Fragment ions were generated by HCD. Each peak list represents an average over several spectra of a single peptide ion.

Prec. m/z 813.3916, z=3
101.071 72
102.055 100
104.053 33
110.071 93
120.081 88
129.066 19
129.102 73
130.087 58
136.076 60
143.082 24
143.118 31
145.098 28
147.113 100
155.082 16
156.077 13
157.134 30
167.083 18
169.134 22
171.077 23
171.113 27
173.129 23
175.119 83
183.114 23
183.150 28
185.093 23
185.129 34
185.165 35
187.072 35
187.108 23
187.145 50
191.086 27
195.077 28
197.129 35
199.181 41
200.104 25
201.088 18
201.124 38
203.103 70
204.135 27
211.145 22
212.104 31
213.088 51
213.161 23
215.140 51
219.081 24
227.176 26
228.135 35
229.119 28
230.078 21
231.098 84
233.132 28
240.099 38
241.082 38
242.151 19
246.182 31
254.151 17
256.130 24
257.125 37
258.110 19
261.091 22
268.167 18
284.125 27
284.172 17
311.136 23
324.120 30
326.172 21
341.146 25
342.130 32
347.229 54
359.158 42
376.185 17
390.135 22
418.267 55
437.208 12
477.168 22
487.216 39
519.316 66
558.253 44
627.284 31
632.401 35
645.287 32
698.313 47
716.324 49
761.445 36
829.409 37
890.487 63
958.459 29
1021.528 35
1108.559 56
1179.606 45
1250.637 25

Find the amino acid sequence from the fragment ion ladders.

The neutral mass of the precursor (m/z 813.3916, 3+) is 2437.153 Da.

y series read C-terminus first; origin at water plus a proton (19.018):
y1 147.113: +128.095 = K
y2 246.182: +99.069 = V
y3 347.229: +101.047 = T
y4 418.267: +71.038 = A
y5 519.316: +101.049 = T
y6 632.401: +113.085 = L/I
y7 761.445: +129.044 = perhaps E
y8 890.487: +129.042 = E
y9 1021.528: +131.041 = M
y10 1108.559: +87.031 = S
y11 1179.606: +71.047 = A
y12 1250.637: +71.031 = A
From the last y ion to the whole peptide (MH+): 1187.52 = an unresolved gap

Starting from a proton (1.007), the b series reads from the N-terminus:
b2 231.098: +230.091 = possibly E + T, or M + V
b3 359.158: +128.060 = Q
b4 487.216: +128.058 = Q
b5 558.253: +71.037 = A
b6 645.287: +87.034 = S
b7 716.324: +71.037 = A
b8 829.409: +113.085 = L/I
b9 958.459: +129.050 = E

Joining the ladders at b 958.459 and y 1250.637: 230.07 = possibly D + D, or E + T

Combined: (230.091 Da)QQASALE(230.07 Da)AASME(129.044 Da)LTATVK. These steps give only the mass of each gap. L stands for leucine or isoleucine, which have the same mass.

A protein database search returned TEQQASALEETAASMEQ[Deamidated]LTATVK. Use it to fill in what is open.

The gap of 230.091 is TE, calculated 230.090.
The gap of 230.07 is ET, calculated 230.090.
The gap of 129.044 is Q[Deamidated], calculated 129.043.
Calculated mass 2437.153 Da; observed 2437.153 Da.

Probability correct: 99%
Ion assignments: y1 at 147.113 | y2 at 246.182 | y3 at 347.229 | y4 at 418.267 | y5 at 519.316 | y6 at 632.401 | y7 at 761.445 | y8 at 890.487 | y9 at 1021.528 | y10 at 1108.559 | y11 at 1179.606 | y12 at 1250.637 | b2 at 231.098 | b3 at 359.158 | b4 at 487.216 | b5 at 558.253 | b6 at 645.287 | b7 at 716.324 | b8 at 829.409 | b9 at 958.459 | y1-H2O at 129.102 | y1-NH3 at 130.087 | y4-NH3++ at 201.124 | b2-H2O at 213.088 | b3-H2O at 341.146 | b3-NH3 at 342.130 | b7-H2O at 698.313 | a2 at 203.103 | int. AA at 143.082 | int. AL-CO at 157.134 | int. AL at 185.129 | int. LT-CO at 187.145 | int. SM-CO at 191.086 | int. LT-H2O at 197.129 | int. QA at 200.104 | int. LT at 215.140 | int. SM at 219.081 | int. EQ-H2O at 240.099 | int. QQ at 257.125 | int. EQ at 258.110 | int. ME at 261.091 | int. MEQ[Deamidated] at 390.135 | int. SMEQ[Deamidated] at 477.168 | Imm-Q at 101.071 | Imm-E at 102.055 | Imm-M at 104.053